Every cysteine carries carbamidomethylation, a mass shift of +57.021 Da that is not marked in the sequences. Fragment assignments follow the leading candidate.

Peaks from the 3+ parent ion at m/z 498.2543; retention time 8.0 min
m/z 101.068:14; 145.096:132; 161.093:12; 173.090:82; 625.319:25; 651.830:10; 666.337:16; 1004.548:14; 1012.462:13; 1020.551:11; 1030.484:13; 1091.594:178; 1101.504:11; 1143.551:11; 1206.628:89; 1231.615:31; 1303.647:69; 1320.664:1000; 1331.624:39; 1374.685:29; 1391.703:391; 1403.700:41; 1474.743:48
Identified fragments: y2 +AA at 161.093, y9 at 1004.548, y10 +S at 1091.594, y11 +D at 1206.628, y12 +N at 1320.664, y13 +A at 1391.703, b2 +TA at 173.090, b13 at 1403.700, y12-NH3 at 1303.647, y12-H2O(2+) at 651.830, y13-NH3 at 1374.685, b10-NH3 at 1101.504, a2 at 145.096
Interpretation: TANDSGPRRYTIAA (prob. 99%)
Modifications: none | Molecular formula: C62H101N21O22 | Calculated monoisotopic mass: 1491.7430 Da | Error: -1.3 ppm | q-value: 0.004 | Protein: Transthyretin (TTR, P02766)

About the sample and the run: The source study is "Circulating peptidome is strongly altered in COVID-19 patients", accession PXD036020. Sample organism: Homo sapiens. The sample: material: citrate plasma; extract: peptides (anion exchange enrichment, C18 SPE); clinical group: SARS-CoV-2 negative control. Digestion: none; peptides measured without protease treatment. Instrument: Q Exactive Plus.